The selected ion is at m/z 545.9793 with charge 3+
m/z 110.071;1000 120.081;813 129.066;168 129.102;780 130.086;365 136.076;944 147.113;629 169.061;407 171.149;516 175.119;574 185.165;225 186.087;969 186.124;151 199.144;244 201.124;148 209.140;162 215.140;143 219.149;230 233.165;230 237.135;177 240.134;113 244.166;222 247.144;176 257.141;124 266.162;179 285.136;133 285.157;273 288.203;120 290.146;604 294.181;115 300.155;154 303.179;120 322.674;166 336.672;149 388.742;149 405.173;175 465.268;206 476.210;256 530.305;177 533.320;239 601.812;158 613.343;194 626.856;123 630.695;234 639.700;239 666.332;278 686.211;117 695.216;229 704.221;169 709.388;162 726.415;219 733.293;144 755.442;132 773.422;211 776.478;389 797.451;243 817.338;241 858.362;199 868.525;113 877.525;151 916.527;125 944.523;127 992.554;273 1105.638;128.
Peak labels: y1 = 147.113 | y2 = 244.166 | y7 = 776.478 | y7^2 = 388.742 | y8 = 877.525 | y9 = 992.554 | y10 = 1105.638 | y11^2 = 626.856 | b2 = 186.087 | b3 = 285.157 | y1-H2O = 129.102 | y1-NH3 = 130.086 | b2-NH3 = 169.061 | internal PGIHK = 533.320 | imm(H) = 110.071 | imm(F) = 120.081
Best match: GQVVFLDTPGIHKPK [99%]
Mods: none
Cleavages seen: 9 of 14
Observed mass: 1634.916 Da
Order taken from the database: G1-Q2, P9-K13

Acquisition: Protein cleavage by trypsin. Fragmentation: HCD; instrument: Orbitrap Exploris 480.